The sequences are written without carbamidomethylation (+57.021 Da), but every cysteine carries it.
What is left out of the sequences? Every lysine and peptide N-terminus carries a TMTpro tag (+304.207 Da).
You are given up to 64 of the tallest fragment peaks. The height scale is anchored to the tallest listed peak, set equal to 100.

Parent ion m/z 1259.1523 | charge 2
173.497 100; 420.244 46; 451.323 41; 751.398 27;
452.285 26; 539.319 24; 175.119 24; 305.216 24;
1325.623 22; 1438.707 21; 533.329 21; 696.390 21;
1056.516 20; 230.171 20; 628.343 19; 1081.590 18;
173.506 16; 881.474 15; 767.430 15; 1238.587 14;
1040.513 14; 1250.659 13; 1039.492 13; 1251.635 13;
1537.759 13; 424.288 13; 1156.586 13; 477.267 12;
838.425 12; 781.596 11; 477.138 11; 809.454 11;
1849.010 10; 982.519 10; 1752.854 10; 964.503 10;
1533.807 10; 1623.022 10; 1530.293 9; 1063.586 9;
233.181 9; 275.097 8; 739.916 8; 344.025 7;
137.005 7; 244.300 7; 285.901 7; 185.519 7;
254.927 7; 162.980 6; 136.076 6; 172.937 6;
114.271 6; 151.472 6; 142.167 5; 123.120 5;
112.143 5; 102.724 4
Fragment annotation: 451.32: y(1); 809.45: y(4); 1056.52: y(6); 739.92: y(10)++; 452.29: b(1); 539.32: b(2); 751.40: b(4); 838.43: b(5); 1251.64: y(8)-NH3; 424.29: a(1); 1250.66: p-NH3++; 305.22: intact tag
Call: FSPN(+0.98)SSNPIIVSCGWDK, 98%
Calculated monoisotopic mass: 2516.2867 Da; Mass error: +1.3 ppm; Share of listed intensity explained: 27%; Cleavages seen: 8 of 16; Source protein: Small ribosomal subunit protein RACK1 (Rack1, P68040); Organism: Mus musculus; Residues the ladder does not order: P3-N4, S6-N7, P8-V11, S12-C13, G14-D16

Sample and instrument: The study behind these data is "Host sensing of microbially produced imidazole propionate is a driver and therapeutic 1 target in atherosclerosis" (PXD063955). Species: Mus musculus. Proteolysis: trypsin. Mass spectrometer Orbitrap Fusion, fragmentation HCD.